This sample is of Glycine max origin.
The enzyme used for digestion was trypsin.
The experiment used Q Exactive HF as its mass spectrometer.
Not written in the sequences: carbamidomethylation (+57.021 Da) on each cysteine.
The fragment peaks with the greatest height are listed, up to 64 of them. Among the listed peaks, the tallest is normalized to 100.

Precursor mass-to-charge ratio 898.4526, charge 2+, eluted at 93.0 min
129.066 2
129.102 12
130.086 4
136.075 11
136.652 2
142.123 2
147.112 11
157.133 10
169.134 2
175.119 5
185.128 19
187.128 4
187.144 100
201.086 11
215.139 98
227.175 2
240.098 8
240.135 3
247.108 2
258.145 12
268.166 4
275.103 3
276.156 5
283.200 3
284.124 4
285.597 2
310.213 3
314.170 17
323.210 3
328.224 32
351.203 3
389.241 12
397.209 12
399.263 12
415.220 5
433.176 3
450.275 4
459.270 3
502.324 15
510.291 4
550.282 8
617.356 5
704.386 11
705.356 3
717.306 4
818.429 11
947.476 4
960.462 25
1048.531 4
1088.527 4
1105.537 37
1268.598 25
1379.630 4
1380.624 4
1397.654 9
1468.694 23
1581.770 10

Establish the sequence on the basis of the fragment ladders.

Precursor record: m/z 898.4526 | charge 2+ | neutral mass 1794.891 Da.

y ladder, starting at 19.018 for water plus a proton, read from the C-terminus:
y1 147.112: +128.094 = K
y2 276.156: +129.044 = E
y3 389.241: +113.085 = L/I
y4 502.324: +113.083 = L/I
y5 617.356: +115.032 = D
y6 704.386: +87.030 = S
y7 818.429: +114.043 = N
y8 947.476: +129.047 = E
y9 1048.531: +101.055 = T
y10 1105.537: +57.006 = G
y11 1268.598: +163.061 = Y
y12 1397.654: +129.056 = E
y13 1468.694: +71.040 = A
y14 1581.770: +113.076 = L/I
Taking the last y ion from MH+ leaves 214.13 = a gap (could be L/I + T, in either order)

The b series goes from the N-terminus, and its starting value is a proton (1.007):
b2 215.139: +214.132 = a gap (could be L/I + T, in either order)
b3 328.224: +113.085 = L/I
b4 399.263: +71.039 = A

Together the steps give [gap 214.132]LAEYGTENSDLLEK, with each open stretch written as its mass. Mass does not tell L from I, so L stands for either.

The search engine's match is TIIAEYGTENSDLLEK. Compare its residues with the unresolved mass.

214.132 = TI (calculated 214.132)
Calculated mass 1794.889 Da; observed 1794.891 Da.

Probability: 0.99
Peak labels: 187.144 is a2, 215.139 is b2, 1105.537 is y10, 328.224 is b3, 960.462 is b9-H2O, 1268.598 is y11, 1468.694 is y13, 185.128 is int IA, 314.170 is int IAE, 502.324 is y4, 258.145 is y2-H2O, 389.241 is y3, 129.102 is y1-H2O, 399.263 is b4, 136.075 is imm(Y), 201.086 is int AE, 147.112 is y1, 818.429 is y7, 704.386 is y6, 1581.770 is y14, 157.133 is int IA-CO, 1397.654 is y12, 617.356 is y5, 276.156 is y2, 1048.531 is y9, 947.476 is y8, 1380.624 is y12-NH3, 1088.527 is y10-NH3, 130.086 is y1-NH3, 510.291 is b5-H2O, 1379.630 is y12-H2O, 310.213 is b3-H2O, 227.175 is int II